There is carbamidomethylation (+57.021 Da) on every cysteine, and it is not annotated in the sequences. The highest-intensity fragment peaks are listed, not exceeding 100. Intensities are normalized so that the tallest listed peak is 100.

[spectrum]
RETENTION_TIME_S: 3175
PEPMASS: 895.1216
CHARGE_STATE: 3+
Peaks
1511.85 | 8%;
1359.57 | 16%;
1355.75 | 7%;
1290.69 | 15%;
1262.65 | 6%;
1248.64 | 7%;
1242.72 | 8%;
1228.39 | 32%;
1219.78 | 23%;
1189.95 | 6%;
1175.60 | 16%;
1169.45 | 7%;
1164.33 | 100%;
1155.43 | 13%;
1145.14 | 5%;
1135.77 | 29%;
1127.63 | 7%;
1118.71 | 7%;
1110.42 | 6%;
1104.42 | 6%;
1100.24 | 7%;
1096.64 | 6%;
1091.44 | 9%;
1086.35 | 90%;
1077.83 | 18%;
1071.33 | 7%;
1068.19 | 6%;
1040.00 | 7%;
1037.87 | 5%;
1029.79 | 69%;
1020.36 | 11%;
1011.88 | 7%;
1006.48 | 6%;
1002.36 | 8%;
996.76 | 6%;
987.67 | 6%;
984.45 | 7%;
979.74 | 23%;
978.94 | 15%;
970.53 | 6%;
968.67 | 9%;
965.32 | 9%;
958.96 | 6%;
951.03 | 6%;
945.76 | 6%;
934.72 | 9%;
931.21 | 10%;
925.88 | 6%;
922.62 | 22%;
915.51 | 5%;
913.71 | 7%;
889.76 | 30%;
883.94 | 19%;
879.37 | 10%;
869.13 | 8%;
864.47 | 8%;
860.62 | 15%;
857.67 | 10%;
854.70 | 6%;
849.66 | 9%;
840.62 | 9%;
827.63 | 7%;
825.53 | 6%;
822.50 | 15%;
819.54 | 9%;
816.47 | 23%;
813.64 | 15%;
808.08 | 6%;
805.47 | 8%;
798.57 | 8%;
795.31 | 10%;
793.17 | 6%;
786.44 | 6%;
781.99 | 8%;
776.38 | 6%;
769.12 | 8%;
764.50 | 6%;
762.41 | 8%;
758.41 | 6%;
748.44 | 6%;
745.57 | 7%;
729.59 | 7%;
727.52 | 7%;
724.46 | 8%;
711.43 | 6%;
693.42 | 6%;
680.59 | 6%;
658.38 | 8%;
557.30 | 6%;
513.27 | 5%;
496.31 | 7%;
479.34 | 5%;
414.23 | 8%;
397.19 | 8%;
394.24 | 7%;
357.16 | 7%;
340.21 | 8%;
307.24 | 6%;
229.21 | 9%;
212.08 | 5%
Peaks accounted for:
ion	m/z
y21^2	1164.33
y19^2	1086.35
y18^2	1029.79
y22^2	1228.39
y20^2	1135.77
y7	816.47
y16^2	922.62
y10	1175.60
y12	1359.57
y17^2	978.94
y14^2 or b8-H2O	822.50
y15^2	879.37
y8	931.21
b2	229.21
y22^3	819.54
b8	840.62
b17^2	934.72
b4-NH3	397.19
y5	658.38
b3-NH3	340.21
b4	414.23
b3	357.16
b7	727.52
y3	394.24
y2	307.24
y4	557.30
y11	1262.65
b2-NH3	212.08
b5	513.27
Peptide candidates:
1. NNQGVLTLSIRKPSPFDSATYSCK: high, 99%
Mods: only the fixed ones | Molecular formula: C116H187N33O38S | Monoisotopic mass: 2682.3435 Da | Precursor error: -0.2 ppm | Matched intensity: 48%

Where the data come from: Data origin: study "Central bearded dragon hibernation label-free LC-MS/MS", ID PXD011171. This sample is of Pogona vitticeps origin. Protease used: trypsin. MS used: Orbitrap Fusion Lumos. MS2 resolution: low (0.5 m/z tolerance).